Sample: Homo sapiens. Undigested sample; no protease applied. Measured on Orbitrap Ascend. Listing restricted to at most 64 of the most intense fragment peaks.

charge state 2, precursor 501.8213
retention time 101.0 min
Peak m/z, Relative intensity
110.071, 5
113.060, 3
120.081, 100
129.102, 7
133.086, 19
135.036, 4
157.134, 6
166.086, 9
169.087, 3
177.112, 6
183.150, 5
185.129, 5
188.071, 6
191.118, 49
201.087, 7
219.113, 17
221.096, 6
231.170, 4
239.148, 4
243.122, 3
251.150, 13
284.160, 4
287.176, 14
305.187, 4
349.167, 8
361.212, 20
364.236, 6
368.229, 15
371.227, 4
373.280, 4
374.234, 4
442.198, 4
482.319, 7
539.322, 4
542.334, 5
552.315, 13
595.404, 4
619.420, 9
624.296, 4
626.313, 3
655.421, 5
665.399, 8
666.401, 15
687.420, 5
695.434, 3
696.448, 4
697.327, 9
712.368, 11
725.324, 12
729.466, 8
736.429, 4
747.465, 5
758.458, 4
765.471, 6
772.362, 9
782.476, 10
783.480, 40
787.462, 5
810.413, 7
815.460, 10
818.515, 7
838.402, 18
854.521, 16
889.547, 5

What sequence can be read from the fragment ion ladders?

Since the precursor at m/z 501.8213 has charge 2+, its neutral mass is 1001.628 Da.

From the C-terminus, the y series, with water plus one proton (19.018) as its origin:
y(n) 373.280: +354.262 = a gap (residues unknown)
y(n) 619.420: +246.140 = a mass that would fit F + V
y(n) 747.465: +128.045 = Q
y(n) 818.515: +71.050 = A
y(n) 889.547: +71.032 = A
Gap between the last y ion and the whole peptide (MH+): 113.09 = L/I

b-ion ladder, read starting at the N-terminus, from a single proton (1.007):
b2 185.129: +184.122 = a mass that would fit A + L/I
b(n) 758.458: +573.329 = a gap (residues unknown)
Taking water and the last b ion from MH+ leaves 226.17 = tentatively L/I + L/I

Joining the ladders at b 758.458 and y 373.280: 128.10 = K

That gives LAAQ<246.140>K<226.17>; these steps do not settle the rest. I and L are not distinguished.

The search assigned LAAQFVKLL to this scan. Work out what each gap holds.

The gap of 246.140 is FV, calculated 246.137.
The gap of 226.17 is LL, calculated 226.168.
Its calculated mass is 1001.627 Da, and the precursor gives 1001.628.

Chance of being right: 0.99
Peak assignments: 120.081 [imm F]; 854.521 [b8-NH3]; 619.420 [y5]; 818.515 [y7]; 157.134 [a2]; 185.129 [b2]; 889.547 [y8]; 747.465 [y6]; 373.280 [y3]; 374.234 [y6^2]; 758.458 [b7]